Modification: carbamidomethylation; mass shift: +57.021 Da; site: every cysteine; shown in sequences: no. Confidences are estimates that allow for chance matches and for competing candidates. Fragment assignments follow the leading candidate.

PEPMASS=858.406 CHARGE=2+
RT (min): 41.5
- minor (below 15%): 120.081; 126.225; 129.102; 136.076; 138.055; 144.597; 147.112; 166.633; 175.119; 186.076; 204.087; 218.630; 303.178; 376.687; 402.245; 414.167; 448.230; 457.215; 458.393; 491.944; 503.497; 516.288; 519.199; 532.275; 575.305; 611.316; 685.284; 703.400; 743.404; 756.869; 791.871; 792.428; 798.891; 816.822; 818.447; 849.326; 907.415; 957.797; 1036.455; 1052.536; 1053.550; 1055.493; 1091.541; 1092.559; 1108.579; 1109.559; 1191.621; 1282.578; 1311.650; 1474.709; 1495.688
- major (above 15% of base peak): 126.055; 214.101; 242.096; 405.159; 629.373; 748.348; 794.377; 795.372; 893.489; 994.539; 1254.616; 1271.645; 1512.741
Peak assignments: 136.076 is imm Y, 175.119 is y1+, 303.178 is y2+, 402.245 is y3+, 516.288 is y4+, 629.373 is y5+, 792.428 is y6+, 893.489 is y7+, 994.539 is y8+, 1091.541 is y9-NH3+, 1108.579 is y9+, 1254.616 is y10-NH3+, 1271.645 is y10+
What it could be:
* [Carbamyl]-QCIYNTTYLNVQR - very likely, 90%
Explained intensity: 27%
From protein: Alpha-1-acid glycoprotein 1 (ORM1, P02763)
Position in protein: 89-101
Organism: Homo sapiens
Neutral mass: 1714.797 Da
Order taken from the database: Q1-I3

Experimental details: The specimen is from Homo sapiens. Peptide fragmentation: HCD.